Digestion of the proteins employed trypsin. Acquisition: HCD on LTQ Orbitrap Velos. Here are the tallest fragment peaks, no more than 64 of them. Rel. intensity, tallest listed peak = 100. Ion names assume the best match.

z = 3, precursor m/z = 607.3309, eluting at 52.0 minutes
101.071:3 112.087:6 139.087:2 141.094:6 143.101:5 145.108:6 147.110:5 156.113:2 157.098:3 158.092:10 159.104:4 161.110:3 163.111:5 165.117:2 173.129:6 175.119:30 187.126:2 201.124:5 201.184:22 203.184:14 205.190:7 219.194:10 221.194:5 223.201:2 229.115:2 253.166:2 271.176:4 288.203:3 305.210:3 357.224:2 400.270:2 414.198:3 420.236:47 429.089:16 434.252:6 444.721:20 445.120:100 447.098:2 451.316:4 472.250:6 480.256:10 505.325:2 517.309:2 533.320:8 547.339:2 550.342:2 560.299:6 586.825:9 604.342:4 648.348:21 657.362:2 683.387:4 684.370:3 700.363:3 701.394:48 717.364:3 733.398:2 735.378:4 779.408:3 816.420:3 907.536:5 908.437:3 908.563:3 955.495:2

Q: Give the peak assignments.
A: 175.12 [y1 +R]; 288.20 [y2 +L]; 517.31 [y4 +TQ]; 604.34 [y5 +S]; 701.39 [y6 +P]; 816.42 [y7 +D]; 586.83 [y10^2 +SLR]; 420.24 [b1 +(+304.21)-D]; 533.32 [b2 +I]; 648.35 [b3 +D]; 735.38 [b4 +S]; 560.30 [b7^2 +LRD]; 158.09 [y1-NH3]; 271.18 [y2-NH3]; 683.39 [y6-H2O]; 684.37 [y6-NH3]; 955.50 [y8-NH3]; 717.36 [b4-H2O]; 505.33 [a2]; 357.22 [internal SLR]; 414.20 [internal PSTQ]; 472.25 [internal DSLR]; 101.07 [immonium Q]; 112.09 [immonium R-NH3]; 305.21 [cleaved tag]

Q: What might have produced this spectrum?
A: {"(+304.21)-DIDSLRDPSTQLR": "near certain, 99%"}